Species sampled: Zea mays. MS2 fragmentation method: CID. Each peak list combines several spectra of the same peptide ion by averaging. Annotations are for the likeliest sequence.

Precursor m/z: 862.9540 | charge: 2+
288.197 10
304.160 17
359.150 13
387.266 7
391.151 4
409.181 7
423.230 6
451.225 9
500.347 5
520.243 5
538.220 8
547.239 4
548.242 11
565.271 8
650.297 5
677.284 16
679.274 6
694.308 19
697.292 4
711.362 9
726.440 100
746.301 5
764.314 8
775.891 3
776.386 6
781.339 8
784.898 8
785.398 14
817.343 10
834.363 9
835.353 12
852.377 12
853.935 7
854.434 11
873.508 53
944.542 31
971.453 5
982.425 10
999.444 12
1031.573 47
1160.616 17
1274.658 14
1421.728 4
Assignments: 288.197 y2, 387.266 y3, 500.347 y4, 726.440 y6, 873.508 y7, 944.542 y8, 1031.573 y9, 1160.616 y10, 1274.658 y11, 1421.728 y12, 711.362 y12++, 784.898 y13++, 304.160 b3, 451.225 b4, 565.271 b5, 694.308 b6, 781.339 b7, 852.377 b8, 999.444 b9, 775.891 y13-H2O++, 776.386 y13-NH3++, 548.242 b5-NH3, 677.284 b6-NH3, 764.314 b7-NH3, 834.363 b8-H2O, 835.353 b8-NH3, 982.425 b9-NH3, 423.230 a4, 971.453 a9, 853.935 parent-H2O++, 854.434 parent-NH3++, 391.151 FNE internal, 409.181 FFN internal, 538.220 FFNE internal, 785.398 y13++ iso1
Sequence: GVFFNESAFPELVLR (near certain)
Modifications: none; Monoisotopic mass: 1723.8934 Da